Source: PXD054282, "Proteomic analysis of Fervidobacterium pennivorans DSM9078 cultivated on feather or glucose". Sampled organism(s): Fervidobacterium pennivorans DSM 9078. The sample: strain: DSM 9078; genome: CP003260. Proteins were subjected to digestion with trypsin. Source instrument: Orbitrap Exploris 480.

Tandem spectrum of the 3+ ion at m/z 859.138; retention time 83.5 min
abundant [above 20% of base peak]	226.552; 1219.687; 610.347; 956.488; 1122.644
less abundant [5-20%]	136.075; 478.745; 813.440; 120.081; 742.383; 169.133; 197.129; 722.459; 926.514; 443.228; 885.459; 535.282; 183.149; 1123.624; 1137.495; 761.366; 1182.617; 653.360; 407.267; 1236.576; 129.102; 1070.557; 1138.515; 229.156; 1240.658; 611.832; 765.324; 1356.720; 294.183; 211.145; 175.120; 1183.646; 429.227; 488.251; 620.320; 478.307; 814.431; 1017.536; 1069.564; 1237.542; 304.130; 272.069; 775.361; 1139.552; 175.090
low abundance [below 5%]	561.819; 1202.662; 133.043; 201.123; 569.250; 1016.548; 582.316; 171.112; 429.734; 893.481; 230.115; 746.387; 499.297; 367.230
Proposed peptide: VGM[Oxidation]PKENIALSTVPPVIAPLPEMR (prob. 90%)
Theoretical neutral mass: 2574.3914 Da
Cleavages seen: 10 of 23
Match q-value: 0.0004
From protein: Cobalamin binding protein (Ferpe_1994, H9UEU9)
Fragment matches: [(1219.69, "y11"), (610.35, "y11^2"), (956.49, "b9"), (1122.64, "y10"), (478.75, "b9^2"), (813.44, "y7"), (742.38, "y6"), (169.13, "internal VP-CO"), (197.13, "internal VP"), (926.51, "y8"), (443.23, "b8^2"), (885.46, "b8"), (535.28, "b10^2"), (183.15, "internal PL-CO"), (653.36, "internal PKENIA"), (407.27, "internal PPVI"), (129.10, "a2"), (1356.72, "b13"), (294.18, "internal VPP"), (211.15, "internal PL"), (175.12, "y1"), (620.32, "b12-H2O^2"), (1069.56, "b10"), (304.13, "b3"), (561.82, "y10^2"), (1202.66, "y11-NH3"), (201.12, "internal LS")]